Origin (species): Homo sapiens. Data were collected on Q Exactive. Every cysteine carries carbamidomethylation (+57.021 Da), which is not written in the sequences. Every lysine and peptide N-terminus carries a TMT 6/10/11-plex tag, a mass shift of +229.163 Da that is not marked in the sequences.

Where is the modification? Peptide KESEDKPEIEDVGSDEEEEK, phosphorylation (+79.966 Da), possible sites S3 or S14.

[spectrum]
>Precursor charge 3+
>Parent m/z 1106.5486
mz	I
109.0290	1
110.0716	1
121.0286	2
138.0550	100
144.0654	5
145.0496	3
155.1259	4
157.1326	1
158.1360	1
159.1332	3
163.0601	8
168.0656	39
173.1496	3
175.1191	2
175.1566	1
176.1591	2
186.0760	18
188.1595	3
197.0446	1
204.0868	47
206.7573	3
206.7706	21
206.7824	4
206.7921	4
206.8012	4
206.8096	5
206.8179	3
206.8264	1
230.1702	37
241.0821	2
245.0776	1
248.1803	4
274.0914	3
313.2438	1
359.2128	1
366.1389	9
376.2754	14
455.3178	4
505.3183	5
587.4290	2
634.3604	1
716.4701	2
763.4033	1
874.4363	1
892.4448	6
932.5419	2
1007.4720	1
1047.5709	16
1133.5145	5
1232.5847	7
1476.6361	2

Ion(s) b4 at 932.5419 and b5 at 1047.5709: match for S14, no match for S3. The residue carrying it is S14: KESEDKPEIEDVGS[+79.9663]DEEEEK.

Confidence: 0.99
Peaks accounted for:
- 230.1702: intact tag
- 376.2754: y1
- 505.3183: y2
- 587.4290: b1
- 634.3604: y3
- 716.4701: b2
- 763.4033: y4
- 874.4363: y5-H2O
- 892.4448: y5
- 932.5419: b4
- 1007.4720: y6
- 1047.5709: b5
- 1133.5145: y8-H3PO4
- 1232.5847: y9-H3PO4